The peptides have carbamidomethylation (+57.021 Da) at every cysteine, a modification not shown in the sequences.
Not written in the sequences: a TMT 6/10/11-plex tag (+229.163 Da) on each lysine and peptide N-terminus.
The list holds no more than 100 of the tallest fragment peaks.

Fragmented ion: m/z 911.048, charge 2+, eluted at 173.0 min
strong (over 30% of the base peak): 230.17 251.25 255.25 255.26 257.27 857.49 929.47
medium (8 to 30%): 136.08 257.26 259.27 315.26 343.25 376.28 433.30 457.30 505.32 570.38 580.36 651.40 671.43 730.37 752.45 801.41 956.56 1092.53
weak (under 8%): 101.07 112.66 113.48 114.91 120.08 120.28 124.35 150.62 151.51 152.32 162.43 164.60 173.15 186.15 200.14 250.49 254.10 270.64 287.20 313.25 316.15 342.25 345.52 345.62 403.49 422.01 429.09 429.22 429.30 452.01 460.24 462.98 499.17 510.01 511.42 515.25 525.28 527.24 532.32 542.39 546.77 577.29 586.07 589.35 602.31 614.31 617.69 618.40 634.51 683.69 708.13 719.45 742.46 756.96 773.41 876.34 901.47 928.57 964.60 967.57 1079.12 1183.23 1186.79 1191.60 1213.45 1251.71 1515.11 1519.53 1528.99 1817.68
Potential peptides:
1. LNLTADVITAFGK (prob. 99%)
Mods: only the fixed ones
Chemical formula: C78[13C]8H143N17[15N]2O23
Calculated monoisotopic mass: 1820.0813 Da
Share of listed intensity explained: 34%
Backbone bonds with an ion: 12 of 12
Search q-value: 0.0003
Precursor neutral mass: 1820.081 Da
Residues the ladder does not order: none
Fragment annotation: 120.08 = immonium F, 230.17 = cleaved tag, 315.26 = a1, 343.25 = b1, 376.28 = y1, 429.30 = a2, 433.30 = y2, 457.30 = b2, 542.39 = a3, 570.38 = b3, 580.36 = y3, 651.40 = y4, 671.43 = b4, 742.46 = b5, 752.45 = y5, 857.49 = b6, 928.57 = a7, 956.56 = b7, 964.60 = y7, 1251.71 = y10
Likely also present: WGEAGAQYVVESTGVFTTIEK, charge 3, m/z 910.82; its peaks: 505.32 = y2, 602.31 = b3, 618.40 = y3, 719.45 = y4, 730.37 = b5, 801.41 = b6, 929.47 = b7, 967.57 = y6, 1092.53 = b8, 1191.60 = b9

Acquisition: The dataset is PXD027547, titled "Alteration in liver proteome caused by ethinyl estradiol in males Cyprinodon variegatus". Taxon: Cyprinodon variegatus. Sample details: run type: fraction series; material: liver; sex: male; TMT mix: 5 ethinyl estradiol 100 ng/L pools and 5 solvent control (DMSO) pools; time: 7 days exposure. Protease used: trypsin. Mass spectrometer used: LTQ Orbitrap Elite.